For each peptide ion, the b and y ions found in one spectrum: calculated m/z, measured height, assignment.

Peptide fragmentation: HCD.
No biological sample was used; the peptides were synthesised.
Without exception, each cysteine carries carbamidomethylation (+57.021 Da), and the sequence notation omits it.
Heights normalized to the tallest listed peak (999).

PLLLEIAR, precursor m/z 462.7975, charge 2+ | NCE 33
175.12	118	y1+
211.14	500	b2+
324.23	168	b3+
359.24	85	y3+
488.28	245	y4+
601.37	496	y5+
714.45	999	y6+
827.53	384	y7+

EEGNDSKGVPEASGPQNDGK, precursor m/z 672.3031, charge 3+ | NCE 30
147.11	81	y1+
204.13	190	y2+
259.09	203	b2+
319.16	48	y3+
329.66	289	y6++
358.17	183	y7++
401.69	140	y8++
433.20	157	y4+
550.25	999	y11++
561.26	97	y5+
571.75	53	b11++
658.32	718	y6+
692.35	71	y14++
715.34	544	y7+
735.86	52	y15++
793.38	85	y16++
802.37	765	y8+
817.33	120	b8+
873.41	666	y9+
878.91	330	y18++
916.40	428	b9+
943.43	58	y19++
1002.45	263	y10+
1099.50	597	y11+
1255.59	53	y13+

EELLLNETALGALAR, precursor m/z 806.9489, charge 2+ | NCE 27
175.12	311	y1+
359.24	136	y3+
372.18	547	b3+
485.26	537	b4+
487.30	502	y5+
598.34	241	b5+
600.38	285	y6+
671.42	214	y7+
772.47	671	y8+
901.51	379	y9+
1015.55	999	y10+
1128.64	598	y11+

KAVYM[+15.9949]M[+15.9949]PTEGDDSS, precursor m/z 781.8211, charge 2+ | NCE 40
106.05	385	y1+
193.08	999	y2+
200.14	329	b2+
299.21	979	b3+
308.11	97	y3+
462.27	576	b4+
477.72	141	b8++
480.16	50	y5+
609.31	593	b5+
756.34	750	b6+
807.30	296	y8+
954.44	129	b8+
1083.48	109	b9+

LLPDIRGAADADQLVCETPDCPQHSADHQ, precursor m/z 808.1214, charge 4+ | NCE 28
147.08	150	y1+
227.18	604	b2+
284.14	290	y2+
399.16	54	y3+
460.20	80	y8++
464.86	21	y12+++
470.20	49	y4+
540.22	256	y9++
557.23	227	y5+
561.22	140	y14+++
594.24	65	y15+++
597.73	53	y10++
604.82	31	b12++
646.26	999	y11++
668.85	241	b13++
694.29	187	y6+
696.78	587	y12++
725.39	114	b14++
761.30	268	y13++
836.50	39	b8+
841.32	934	y14++
890.85	588	y15++
907.54	27	b9+
919.40	361	y8+
931.08	190	y25+++
944.44	19	b26+++
947.40	174	y16++
1001.77	434	y27+++
1022.56	73	b10+
1079.43	144	y9+
1194.46	41	y10+
1208.63	168	b12+
1291.51	575	y11+
1336.69	182	b13+
1392.56	79	y12+
1449.77	92	b14+
1521.60	42	y13+
1548.84	32	b15+
1681.63	52	y14+
1780.70	21	y15+